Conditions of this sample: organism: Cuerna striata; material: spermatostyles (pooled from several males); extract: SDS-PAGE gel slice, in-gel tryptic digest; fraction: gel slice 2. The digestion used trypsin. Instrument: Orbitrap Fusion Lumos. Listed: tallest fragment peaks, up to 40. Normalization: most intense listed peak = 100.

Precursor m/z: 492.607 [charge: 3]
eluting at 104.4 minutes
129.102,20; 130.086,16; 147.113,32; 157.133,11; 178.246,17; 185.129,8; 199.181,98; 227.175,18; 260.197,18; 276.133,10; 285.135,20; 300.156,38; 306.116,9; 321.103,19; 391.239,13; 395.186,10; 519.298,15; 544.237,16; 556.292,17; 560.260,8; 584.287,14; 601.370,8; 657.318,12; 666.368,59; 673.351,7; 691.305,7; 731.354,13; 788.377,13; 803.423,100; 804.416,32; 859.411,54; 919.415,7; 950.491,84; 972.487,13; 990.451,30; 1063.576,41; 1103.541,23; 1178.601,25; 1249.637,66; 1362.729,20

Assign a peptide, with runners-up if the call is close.
#1 LLADLFHFQMLK	secure

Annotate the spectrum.
147.113 (y_1), 260.197 (y_2), 391.239 (y_3), 519.298 (y_4), 666.368 (y_5), 803.423 (y_6), 950.491 (y_7), 1063.576 (y_8), 1178.601 (y_9), 1249.637 (y_10), 1362.729 (y_11), 227.175 (b_2), 129.102 (y_1-H2O), 130.086 (y_1-NH3), 673.351 (y_11-NH3^2), 199.181 (a_2), 157.133 (int LA-CO), 185.129 (int LA), 276.133 (int FQ), 285.135 (int FH), 300.156 (int LAD), 544.237 (int HFQM), 560.260 (int FHFQ)

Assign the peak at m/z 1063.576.
The peak at m/z 1063.576 belongs to y_8, i.e. the last 8 residues (LFHFQMLK), charge 1+.